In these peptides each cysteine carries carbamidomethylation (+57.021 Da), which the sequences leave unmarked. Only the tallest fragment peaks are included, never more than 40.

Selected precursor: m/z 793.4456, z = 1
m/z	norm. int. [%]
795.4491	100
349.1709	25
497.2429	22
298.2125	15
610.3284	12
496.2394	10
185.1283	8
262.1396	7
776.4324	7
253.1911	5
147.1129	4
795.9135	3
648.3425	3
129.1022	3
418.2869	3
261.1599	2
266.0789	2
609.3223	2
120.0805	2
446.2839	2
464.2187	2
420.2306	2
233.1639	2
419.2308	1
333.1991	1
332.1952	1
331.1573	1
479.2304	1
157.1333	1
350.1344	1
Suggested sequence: LAIFSDK
Chance of being right: 0.98
Precursor mass error: +0.2 ppm
Cleavages seen: 5 of 6
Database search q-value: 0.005
Organism: Nematostella vectensis
Assigned peaks:
imm F	120.0805
y1-H2O	129.1022
y1	147.1129
a2	157.1333
b2	185.1283
y2	262.1396
b3	298.2125
AIF internal	332.1952
y3	349.1709
FSD internal	350.1344
AIFS internal	419.2308
y4	496.2394
y5	609.3223

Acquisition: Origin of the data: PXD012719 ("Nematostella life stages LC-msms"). The specimen is from Nematostella vectensis. The digest was prepared with trypsin. For these measurements the instrument was Q Exactive. Peaks come from MaxQuant's processed lists, in which most multiply charged fragments are given as 1+.